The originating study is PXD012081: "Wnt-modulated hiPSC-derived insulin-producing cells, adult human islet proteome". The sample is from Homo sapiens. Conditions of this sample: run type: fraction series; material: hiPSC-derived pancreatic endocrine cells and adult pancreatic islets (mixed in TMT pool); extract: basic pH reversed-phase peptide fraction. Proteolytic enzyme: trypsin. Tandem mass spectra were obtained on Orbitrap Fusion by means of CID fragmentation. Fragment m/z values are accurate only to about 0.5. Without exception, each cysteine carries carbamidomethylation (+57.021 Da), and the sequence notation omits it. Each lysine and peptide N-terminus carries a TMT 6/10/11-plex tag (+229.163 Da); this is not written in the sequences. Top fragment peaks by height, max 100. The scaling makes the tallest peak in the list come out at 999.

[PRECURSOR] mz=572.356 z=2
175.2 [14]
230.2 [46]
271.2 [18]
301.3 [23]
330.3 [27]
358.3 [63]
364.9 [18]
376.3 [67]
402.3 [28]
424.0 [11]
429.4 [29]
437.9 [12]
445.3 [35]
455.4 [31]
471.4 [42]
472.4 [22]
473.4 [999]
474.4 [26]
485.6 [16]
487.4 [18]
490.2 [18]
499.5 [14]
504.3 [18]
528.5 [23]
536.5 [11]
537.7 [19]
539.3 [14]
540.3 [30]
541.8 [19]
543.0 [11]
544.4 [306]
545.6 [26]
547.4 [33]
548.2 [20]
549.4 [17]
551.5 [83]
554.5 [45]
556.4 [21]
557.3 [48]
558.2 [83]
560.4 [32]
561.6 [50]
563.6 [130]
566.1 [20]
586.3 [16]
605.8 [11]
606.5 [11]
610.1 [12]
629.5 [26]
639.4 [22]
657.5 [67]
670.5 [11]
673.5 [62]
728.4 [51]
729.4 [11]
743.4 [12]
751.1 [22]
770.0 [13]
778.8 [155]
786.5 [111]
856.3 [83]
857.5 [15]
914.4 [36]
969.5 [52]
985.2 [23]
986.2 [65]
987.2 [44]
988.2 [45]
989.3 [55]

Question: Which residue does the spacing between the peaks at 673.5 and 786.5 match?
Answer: Subtraction gives 113.0, which matches the residue mass of leucine or isoleucine (L/I) (113.1).

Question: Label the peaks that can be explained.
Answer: {"y6": 673.5, "y7 +L": 786.5, "b1 +Q": 358.3, "b2 +L": 471.4, "b3 +S": 558.2, "b4 +V": 657.5, "b5 +A": 728.4, "b6 +Q": 856.3, "b7 +L": 969.5, "b3-H2O": 540.3, "b4-H2O": 639.4, "a1": 330.3, "prec-H2O++": 563.6, "b5 isotope": 729.4, "b6 isotope": 857.5}

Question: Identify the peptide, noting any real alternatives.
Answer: QLSVAQLR
Assignment confidence: 99%